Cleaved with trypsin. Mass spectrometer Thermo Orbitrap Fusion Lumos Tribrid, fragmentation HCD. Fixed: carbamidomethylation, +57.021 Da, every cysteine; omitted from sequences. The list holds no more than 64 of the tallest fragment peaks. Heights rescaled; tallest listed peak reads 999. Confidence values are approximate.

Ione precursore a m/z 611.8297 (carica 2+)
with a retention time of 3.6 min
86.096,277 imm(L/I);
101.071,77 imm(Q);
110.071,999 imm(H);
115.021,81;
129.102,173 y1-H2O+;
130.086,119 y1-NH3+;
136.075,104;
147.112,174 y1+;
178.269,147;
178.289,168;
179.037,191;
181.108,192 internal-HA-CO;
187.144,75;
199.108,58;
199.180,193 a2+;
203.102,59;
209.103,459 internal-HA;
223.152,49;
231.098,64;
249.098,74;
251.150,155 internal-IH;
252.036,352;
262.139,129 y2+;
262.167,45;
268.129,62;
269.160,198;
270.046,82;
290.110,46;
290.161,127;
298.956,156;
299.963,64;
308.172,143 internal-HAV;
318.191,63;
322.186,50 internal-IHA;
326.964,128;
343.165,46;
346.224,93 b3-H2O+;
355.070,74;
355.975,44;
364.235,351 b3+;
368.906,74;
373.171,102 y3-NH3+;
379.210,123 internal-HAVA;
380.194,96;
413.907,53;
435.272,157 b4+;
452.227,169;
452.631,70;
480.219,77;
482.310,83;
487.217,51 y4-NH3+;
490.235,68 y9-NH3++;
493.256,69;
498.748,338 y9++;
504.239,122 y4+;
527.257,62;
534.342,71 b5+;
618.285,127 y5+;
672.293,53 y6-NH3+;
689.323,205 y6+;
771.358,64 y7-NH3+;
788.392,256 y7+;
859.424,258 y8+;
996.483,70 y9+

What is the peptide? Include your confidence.
1. LIHAVANNQDK	secure, 99%

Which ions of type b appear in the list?
b3, b4 and b5.